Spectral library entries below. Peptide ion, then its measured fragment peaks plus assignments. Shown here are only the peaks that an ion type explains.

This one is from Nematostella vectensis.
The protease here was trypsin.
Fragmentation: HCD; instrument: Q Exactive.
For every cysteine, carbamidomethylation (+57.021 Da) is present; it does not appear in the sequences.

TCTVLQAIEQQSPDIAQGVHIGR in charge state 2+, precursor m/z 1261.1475
(175.119,19%) <y1>
(232.140,54%) <y2>
(345.122,20%) <b3-H2O>
(345.225,25%) <y3>
(363.134,17%) <b3>
(444.191,27%) <b4-H2O>
(462.199,22%) <b4>
(482.284,64%) <y4>
(557.275,18%) <b5-H2O>
(575.288,19%) <b5>
(638.374,40%) <y6>
(756.374,28%) <b7-H2O>
(766.434,26%) <y7>
(774.379,43%) <b7>
(837.469,49%) <y8>
(887.463,23%) <b8>
(950.553,48%) <y9>
(1016.503,21%) <b9>
(1030.545,14%) <y19++>
(1144.569,15%) <b10>
(1162.630,100%) <y11>
(1249.667,82%) <y12>
(1252.133,42%) <precursor-H2O++>
(1272.627,15%) <b11>
(1359.662,12%) <b12>
(1360.686,26%) <y13-NH3>
(1377.719,38%) <y13>
(1488.753,15%) <y14-NH3>
(1505.784,36%) <y14>
(1634.829,78%) <y15>
(1747.917,39%) <y16>
(1818.949,49%) <y17>
(1947.013,21%) <y18>
(2060.097,13%) <y19>
Probability: 99%